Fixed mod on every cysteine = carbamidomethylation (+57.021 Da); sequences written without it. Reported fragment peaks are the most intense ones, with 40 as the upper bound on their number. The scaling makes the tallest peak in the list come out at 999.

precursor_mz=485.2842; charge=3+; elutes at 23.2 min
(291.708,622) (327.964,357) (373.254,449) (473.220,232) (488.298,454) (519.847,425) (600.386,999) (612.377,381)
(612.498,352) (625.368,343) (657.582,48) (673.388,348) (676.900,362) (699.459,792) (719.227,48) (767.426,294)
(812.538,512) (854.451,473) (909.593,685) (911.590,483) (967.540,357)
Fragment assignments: 373.254 (y3 +VVR), 600.386 (y5 +LN), 699.459 (y6 +V), 812.538 (y7 +L), 909.593 (y8 +P), 612.377 (y11 2+ +EGK), 676.900 (y12 2+ +E), 854.451 (b8), 967.540 (b9 +L)
Best hit: TEEGKPLVLNVVR (secure)
PTMs: none; Calculated mass: 1452.8300 Da; Precursor mass error: +0.5 ppm; Backbone bonds with an ion: 8 of 12

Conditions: Sample species: Nicotiana benthamiana. The sample: material: leaf; treatment: TurboID-EYFP-p14 (bait); extract: streptavidin enrichment of biotinylated proteins; dose: 200 µM biotin; time: 40 h post-infiltration plus 6 h biotin; method: timsTOF Pro 2, DDA. Proteolysis: trypsin.